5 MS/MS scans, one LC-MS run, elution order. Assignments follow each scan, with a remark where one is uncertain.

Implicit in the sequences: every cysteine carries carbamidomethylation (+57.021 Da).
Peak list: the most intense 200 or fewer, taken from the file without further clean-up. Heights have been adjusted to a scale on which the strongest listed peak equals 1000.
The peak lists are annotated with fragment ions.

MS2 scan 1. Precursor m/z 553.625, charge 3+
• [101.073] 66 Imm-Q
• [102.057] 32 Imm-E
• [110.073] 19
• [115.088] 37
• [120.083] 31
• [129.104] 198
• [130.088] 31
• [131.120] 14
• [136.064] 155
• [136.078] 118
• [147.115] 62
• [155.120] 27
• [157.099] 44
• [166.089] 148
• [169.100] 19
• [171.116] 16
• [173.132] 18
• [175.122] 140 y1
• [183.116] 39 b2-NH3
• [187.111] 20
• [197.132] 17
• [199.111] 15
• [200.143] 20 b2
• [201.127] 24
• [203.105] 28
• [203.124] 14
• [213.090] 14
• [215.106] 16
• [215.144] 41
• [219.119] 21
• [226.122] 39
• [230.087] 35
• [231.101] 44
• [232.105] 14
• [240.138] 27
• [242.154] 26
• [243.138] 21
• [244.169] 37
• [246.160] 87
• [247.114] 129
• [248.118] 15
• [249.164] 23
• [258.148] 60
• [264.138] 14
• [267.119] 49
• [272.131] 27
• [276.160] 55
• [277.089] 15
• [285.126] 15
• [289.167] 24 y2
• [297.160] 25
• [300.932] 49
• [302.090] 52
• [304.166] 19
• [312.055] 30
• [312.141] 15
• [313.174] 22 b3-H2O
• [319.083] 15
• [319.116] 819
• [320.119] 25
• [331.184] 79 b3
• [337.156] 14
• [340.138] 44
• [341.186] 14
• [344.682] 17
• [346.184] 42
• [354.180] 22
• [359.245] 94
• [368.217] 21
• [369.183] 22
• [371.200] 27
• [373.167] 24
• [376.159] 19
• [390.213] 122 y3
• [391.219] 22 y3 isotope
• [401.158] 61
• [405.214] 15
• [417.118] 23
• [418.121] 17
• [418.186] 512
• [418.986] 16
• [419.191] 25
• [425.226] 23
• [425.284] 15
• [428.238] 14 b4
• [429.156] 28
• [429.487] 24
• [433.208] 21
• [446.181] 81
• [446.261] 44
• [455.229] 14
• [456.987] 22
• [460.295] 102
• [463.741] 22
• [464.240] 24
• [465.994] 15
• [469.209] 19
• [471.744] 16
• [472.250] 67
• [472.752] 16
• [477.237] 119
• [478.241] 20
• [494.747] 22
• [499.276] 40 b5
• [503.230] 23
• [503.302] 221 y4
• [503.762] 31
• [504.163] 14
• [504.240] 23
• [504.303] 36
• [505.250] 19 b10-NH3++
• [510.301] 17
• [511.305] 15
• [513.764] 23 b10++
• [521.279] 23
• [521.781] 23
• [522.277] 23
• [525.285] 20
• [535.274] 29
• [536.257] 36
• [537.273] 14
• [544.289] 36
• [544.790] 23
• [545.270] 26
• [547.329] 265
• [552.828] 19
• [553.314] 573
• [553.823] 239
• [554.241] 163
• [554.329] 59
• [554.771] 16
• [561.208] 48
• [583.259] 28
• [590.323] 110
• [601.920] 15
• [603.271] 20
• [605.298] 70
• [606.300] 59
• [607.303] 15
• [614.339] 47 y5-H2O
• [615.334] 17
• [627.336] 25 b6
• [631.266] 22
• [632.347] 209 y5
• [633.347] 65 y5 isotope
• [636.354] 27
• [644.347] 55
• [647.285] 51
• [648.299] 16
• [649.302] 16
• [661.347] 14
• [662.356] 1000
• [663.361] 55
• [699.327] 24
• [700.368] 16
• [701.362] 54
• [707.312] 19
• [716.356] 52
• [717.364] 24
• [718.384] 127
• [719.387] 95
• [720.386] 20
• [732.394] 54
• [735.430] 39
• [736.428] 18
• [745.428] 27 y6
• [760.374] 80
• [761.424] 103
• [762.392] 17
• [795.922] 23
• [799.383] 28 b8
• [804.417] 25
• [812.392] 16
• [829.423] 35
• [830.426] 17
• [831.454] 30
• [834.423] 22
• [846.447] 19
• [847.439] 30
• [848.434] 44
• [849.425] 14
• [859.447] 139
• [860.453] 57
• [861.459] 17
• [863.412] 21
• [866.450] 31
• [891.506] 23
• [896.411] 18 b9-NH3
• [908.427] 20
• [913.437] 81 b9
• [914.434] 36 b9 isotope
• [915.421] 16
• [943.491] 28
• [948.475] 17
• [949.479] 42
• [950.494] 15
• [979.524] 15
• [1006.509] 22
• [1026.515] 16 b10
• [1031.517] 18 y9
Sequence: KAMPAQGDNLELTNR via the M+1 peak (0.99)

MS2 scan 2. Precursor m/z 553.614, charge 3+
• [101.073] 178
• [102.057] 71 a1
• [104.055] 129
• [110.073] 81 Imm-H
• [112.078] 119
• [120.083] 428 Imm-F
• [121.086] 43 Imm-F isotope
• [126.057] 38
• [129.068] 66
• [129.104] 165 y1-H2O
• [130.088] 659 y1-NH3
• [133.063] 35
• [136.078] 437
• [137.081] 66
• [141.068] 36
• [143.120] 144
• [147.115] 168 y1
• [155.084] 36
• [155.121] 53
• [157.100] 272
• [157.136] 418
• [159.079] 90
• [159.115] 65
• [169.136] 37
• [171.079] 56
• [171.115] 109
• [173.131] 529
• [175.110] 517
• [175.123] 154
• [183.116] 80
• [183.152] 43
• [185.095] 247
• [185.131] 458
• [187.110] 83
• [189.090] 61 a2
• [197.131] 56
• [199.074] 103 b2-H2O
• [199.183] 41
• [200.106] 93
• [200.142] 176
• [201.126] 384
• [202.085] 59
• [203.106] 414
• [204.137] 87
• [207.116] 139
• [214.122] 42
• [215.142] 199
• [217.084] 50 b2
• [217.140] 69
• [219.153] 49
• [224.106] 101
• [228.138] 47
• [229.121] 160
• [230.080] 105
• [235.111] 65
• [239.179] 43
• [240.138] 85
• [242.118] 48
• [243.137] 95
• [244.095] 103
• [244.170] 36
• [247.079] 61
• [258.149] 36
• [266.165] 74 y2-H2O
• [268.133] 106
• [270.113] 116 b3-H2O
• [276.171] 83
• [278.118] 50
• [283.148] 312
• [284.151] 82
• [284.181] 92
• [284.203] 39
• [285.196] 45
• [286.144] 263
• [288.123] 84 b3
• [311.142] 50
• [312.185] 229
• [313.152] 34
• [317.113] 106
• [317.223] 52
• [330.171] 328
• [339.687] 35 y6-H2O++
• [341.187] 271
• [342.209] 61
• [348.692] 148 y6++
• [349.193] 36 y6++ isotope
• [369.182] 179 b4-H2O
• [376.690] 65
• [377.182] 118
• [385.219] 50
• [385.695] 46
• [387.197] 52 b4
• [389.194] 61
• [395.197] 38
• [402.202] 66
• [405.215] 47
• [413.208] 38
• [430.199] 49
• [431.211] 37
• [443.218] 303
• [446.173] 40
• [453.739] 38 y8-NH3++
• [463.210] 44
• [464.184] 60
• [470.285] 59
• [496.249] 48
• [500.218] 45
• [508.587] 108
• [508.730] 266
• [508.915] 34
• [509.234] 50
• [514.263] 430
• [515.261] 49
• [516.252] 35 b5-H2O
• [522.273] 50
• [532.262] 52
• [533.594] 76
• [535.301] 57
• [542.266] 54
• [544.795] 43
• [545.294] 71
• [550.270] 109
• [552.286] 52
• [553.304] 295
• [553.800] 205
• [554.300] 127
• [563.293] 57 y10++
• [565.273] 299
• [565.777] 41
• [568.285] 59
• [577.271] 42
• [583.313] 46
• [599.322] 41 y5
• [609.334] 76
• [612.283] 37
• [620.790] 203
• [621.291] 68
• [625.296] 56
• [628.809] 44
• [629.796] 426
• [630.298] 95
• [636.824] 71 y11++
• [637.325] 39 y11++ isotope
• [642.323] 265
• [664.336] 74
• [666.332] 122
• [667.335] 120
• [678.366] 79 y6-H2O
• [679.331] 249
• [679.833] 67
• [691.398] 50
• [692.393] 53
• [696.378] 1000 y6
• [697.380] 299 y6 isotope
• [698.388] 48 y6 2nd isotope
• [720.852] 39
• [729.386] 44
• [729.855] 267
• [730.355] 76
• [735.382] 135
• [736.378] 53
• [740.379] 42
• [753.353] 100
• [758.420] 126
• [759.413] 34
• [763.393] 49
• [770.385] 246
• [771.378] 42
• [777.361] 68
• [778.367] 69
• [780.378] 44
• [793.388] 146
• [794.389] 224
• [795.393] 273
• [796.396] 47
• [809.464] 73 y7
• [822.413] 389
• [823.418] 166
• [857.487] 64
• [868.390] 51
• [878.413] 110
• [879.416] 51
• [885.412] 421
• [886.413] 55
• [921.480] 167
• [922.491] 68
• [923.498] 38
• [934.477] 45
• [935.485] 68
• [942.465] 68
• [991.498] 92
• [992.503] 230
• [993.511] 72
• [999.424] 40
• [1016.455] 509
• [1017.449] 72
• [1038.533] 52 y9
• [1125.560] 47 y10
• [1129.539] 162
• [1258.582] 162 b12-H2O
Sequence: ESAVFSN(deam)NIPESVHK (0.45) / ESAVFSNN(deam)IPESVHK (0.40)

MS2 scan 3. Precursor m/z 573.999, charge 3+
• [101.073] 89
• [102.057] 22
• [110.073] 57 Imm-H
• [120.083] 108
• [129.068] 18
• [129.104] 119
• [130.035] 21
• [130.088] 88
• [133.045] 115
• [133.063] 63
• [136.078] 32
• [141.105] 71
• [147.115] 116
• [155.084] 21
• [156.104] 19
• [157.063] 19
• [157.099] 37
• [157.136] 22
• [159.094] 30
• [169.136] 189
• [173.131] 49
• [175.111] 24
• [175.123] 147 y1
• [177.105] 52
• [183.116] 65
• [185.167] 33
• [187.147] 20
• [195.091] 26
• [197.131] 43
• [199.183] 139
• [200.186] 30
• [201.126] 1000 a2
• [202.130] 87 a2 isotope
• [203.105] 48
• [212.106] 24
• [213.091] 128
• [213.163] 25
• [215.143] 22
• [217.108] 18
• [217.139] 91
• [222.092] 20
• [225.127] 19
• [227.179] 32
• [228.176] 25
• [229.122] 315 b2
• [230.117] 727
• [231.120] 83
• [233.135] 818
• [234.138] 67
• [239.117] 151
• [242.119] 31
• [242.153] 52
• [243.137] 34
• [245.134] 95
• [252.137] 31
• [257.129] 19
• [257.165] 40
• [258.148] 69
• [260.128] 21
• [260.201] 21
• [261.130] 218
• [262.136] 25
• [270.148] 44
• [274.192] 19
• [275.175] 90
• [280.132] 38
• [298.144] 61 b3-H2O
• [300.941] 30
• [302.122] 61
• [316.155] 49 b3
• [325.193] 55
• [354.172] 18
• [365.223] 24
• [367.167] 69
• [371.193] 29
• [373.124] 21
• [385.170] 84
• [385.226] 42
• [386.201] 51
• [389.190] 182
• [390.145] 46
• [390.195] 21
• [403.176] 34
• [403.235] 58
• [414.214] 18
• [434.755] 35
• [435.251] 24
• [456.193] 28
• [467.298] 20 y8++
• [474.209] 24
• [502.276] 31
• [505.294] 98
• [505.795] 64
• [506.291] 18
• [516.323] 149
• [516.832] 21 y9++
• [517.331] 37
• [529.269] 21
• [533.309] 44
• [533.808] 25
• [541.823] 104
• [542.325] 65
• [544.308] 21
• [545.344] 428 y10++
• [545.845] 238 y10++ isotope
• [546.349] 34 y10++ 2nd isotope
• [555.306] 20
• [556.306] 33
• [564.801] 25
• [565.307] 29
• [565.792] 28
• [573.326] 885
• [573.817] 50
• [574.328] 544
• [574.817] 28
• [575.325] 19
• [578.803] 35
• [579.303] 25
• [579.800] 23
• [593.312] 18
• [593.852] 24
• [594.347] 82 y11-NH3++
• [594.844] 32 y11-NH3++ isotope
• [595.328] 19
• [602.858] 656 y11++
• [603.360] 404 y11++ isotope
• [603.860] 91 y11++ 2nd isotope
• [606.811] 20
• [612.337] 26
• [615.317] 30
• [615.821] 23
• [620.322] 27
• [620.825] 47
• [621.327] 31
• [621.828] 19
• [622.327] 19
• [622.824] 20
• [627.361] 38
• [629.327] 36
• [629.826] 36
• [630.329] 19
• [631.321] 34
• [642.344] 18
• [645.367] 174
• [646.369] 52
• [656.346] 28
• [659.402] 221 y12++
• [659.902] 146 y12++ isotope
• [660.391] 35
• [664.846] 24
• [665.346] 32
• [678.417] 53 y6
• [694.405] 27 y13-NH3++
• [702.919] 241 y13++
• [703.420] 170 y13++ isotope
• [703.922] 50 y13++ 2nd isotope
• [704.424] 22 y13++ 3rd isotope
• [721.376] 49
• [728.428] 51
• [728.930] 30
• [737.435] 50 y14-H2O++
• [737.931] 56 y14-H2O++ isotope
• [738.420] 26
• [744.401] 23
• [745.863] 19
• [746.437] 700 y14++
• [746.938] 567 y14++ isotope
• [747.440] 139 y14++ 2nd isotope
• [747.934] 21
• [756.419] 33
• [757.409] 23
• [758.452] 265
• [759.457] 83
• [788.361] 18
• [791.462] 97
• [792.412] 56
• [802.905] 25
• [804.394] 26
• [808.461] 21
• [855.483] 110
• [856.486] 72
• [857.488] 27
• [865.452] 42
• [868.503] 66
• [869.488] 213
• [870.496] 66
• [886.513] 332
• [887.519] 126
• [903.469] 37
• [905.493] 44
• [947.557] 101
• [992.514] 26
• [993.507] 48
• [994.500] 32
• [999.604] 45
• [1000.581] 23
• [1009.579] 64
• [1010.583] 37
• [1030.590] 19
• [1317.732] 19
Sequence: DLSSIN(deam)GVVRPGIVHR (0.90)

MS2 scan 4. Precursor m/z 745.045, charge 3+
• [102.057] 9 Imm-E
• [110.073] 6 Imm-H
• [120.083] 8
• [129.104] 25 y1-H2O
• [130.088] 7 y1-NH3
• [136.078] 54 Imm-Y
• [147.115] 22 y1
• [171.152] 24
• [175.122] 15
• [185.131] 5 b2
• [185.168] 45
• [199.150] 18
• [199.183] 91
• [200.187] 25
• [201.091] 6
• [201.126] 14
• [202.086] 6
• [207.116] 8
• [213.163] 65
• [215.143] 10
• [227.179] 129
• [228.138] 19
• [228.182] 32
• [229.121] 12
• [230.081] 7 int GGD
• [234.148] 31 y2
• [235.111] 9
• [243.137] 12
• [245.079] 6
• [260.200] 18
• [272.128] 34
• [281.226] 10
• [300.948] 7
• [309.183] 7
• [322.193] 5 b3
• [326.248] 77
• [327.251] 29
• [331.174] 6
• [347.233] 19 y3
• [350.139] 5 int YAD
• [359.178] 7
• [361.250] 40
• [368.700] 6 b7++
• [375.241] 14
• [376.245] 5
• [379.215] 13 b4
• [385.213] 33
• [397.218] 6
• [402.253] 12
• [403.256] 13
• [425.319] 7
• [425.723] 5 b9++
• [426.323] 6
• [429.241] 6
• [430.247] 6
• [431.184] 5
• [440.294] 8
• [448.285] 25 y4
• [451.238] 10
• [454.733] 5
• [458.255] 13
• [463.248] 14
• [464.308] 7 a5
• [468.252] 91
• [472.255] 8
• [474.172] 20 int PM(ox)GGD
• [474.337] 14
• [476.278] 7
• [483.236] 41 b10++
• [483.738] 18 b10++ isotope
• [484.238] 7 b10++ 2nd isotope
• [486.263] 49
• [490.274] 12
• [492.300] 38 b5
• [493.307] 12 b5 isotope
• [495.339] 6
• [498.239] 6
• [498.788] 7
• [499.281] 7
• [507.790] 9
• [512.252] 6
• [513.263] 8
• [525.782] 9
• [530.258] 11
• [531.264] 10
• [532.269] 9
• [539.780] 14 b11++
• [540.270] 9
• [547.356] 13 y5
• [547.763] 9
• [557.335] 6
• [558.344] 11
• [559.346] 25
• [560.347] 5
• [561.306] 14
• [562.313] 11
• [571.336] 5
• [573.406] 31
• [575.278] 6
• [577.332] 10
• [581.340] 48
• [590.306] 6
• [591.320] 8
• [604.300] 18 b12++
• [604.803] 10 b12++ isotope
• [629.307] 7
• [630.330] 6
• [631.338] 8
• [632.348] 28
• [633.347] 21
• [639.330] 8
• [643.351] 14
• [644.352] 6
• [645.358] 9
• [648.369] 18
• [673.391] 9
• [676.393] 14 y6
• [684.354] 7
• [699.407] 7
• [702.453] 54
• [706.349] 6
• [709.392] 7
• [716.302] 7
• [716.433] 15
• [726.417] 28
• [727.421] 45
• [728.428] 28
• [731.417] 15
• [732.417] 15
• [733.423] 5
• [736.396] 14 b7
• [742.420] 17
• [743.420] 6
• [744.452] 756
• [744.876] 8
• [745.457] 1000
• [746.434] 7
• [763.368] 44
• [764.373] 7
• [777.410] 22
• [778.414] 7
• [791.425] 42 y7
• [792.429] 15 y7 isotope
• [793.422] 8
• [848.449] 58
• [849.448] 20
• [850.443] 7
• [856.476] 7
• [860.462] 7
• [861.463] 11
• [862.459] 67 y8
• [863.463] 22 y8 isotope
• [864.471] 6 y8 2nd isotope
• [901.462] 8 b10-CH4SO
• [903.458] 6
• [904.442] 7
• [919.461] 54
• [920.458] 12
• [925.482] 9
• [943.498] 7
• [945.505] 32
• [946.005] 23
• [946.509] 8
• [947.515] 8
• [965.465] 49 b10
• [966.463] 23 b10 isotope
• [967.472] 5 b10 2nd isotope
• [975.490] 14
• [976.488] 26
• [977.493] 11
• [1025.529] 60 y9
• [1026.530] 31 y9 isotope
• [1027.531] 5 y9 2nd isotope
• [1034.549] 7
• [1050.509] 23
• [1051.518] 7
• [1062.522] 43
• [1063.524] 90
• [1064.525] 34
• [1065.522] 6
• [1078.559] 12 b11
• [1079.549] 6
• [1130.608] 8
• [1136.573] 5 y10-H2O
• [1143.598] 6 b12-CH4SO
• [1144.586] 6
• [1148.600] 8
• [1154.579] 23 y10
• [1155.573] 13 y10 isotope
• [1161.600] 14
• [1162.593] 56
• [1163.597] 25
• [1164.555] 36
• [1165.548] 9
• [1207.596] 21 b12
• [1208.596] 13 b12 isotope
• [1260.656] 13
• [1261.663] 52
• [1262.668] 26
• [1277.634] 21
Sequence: IAHGLPM(ox)GGDLEYADEVTLSK via the M+1 peak (0.98)

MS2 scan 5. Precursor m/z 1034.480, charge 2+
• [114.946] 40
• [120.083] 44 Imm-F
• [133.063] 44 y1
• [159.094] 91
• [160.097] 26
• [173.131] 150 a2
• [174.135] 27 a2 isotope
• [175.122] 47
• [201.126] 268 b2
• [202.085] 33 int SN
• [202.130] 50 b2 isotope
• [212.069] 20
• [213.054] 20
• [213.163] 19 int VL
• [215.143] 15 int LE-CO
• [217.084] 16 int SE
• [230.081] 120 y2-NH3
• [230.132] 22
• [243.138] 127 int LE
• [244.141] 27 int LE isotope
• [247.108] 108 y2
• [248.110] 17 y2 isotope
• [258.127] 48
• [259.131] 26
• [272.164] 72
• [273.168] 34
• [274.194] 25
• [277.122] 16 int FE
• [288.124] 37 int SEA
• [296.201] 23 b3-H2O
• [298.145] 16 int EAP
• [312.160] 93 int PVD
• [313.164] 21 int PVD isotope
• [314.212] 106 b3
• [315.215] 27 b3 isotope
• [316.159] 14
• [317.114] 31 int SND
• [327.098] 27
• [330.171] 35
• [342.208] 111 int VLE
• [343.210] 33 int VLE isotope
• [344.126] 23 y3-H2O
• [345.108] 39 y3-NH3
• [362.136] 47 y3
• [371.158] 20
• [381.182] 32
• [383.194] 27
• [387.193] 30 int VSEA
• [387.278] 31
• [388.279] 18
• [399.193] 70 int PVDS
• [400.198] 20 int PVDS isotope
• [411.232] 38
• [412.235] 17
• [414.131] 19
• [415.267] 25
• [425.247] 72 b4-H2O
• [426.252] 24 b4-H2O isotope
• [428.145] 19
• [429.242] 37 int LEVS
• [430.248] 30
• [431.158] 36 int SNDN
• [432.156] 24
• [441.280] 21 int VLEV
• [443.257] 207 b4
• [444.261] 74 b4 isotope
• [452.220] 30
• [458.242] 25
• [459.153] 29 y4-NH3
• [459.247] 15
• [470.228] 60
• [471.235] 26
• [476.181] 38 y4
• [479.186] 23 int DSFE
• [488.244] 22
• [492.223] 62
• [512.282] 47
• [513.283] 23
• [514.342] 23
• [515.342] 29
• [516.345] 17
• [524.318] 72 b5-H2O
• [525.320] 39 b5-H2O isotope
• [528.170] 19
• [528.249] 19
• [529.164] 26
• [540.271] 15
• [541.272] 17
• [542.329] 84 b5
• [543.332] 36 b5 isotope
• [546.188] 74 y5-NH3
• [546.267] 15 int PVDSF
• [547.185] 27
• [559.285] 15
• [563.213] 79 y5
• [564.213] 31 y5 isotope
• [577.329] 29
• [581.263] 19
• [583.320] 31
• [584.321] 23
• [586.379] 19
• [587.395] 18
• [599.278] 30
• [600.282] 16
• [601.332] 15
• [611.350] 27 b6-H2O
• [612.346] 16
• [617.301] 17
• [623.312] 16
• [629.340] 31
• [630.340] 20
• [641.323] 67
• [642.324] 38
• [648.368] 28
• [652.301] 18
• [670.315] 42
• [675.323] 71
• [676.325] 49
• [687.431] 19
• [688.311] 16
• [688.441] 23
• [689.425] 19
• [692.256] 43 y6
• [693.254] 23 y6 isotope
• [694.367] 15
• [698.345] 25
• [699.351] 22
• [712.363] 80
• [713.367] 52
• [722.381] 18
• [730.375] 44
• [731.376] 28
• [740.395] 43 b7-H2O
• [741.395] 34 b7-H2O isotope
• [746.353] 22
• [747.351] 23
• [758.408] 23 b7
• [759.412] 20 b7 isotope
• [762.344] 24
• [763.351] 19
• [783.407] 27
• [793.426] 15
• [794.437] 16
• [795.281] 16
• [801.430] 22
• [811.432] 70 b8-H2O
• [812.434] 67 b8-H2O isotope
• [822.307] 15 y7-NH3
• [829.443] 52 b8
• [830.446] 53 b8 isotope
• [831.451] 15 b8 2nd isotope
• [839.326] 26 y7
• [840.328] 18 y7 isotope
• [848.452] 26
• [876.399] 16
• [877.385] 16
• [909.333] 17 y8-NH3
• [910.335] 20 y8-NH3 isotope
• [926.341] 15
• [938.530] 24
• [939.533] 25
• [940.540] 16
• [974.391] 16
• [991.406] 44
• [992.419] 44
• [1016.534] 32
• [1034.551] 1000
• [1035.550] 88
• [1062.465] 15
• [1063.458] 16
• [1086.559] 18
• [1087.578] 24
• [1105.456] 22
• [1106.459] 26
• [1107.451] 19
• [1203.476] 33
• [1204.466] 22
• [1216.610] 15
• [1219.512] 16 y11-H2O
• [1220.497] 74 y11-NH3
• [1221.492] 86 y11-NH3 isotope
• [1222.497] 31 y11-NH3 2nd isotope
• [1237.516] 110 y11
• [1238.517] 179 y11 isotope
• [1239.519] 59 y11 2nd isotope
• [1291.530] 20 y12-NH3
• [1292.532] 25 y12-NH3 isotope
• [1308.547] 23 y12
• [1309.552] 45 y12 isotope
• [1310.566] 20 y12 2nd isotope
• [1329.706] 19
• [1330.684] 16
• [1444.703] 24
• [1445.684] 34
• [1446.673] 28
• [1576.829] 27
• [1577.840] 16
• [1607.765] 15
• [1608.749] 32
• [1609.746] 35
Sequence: TVLEVSEAPVDSFESNDNN via the M+2 peak (0.99)

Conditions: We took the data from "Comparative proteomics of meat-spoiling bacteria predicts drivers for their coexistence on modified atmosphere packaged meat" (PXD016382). The proteins were cleaved with trypsin. Setup: Q Exactive HF-X, HCD.